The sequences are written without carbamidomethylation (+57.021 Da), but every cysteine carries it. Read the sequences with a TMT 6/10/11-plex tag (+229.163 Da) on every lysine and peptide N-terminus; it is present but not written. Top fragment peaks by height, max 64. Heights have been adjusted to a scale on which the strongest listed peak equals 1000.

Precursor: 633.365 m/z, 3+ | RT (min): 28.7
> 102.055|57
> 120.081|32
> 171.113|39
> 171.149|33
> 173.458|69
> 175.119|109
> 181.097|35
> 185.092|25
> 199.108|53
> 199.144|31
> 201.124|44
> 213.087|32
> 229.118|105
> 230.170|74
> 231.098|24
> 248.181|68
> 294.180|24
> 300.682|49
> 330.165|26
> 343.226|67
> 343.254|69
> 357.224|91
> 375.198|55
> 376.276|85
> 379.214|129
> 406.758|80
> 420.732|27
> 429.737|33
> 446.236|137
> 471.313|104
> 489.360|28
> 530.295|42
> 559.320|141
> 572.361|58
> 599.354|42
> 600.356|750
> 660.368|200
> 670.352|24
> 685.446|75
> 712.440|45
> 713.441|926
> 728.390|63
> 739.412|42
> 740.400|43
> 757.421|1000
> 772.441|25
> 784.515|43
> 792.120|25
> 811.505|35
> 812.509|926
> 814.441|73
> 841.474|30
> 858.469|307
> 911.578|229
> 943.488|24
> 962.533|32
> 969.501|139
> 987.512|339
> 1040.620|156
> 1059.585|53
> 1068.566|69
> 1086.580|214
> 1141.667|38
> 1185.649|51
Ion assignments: 175.119 y1 +R | 375.198 y3 +AE | 446.236 y4 +A | 559.320 y5 +L | 660.368 y6 +T | 757.421 y7 +P | 379.214 y7^2+ | 858.469 y8 +T | 429.737 y8^2+ | 987.512 y9 +E | 1086.580 y10 +V | 1185.649 y11 +V | 343.254 b1 +I | 471.313 b2 +Q | 600.356 b3 +E | 713.441 b4 +I | 812.509 b5 +V | 911.578 b6 +V | 1040.620 b7 +E | 1141.667 b8 +T | 739.412 y7-H2O | 740.400 y7-NH3 | 420.732 y8-H2O^2+ | 969.501 y9-H2O | 1068.566 y10-H2O | 572.361 a3 | 685.446 a4 | 784.515 a5 | 171.113 internal TP-CO | 171.149 internal VV-CO | 181.097 internal TP-H2O | 199.108 internal TP | 199.144 internal VV | 201.124 internal VE-CO | 213.087 internal ET-H2O | 229.118 internal VE | 231.098 internal ET | 330.165 internal VET | 102.055 imm(E) | 230.170 intact tag
Leading candidate: IQEIVVETPTLAAER
Chance of being right: 99%
Share of listed intensity explained: 86% | Bonds covered: 13 of 14 | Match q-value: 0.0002 | Source protein: UBX domain-containing protein 11 (UBXN11, Q5T124) | Residues: 368-382 | Taxon: Homo sapiens | Neutral mass: 1897.073 Da | Stretches of unproven order: A13-E14

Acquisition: This one is from Homo sapiens. Protease used: trypsin. Acquisition: HCD on Orbitrap Fusion.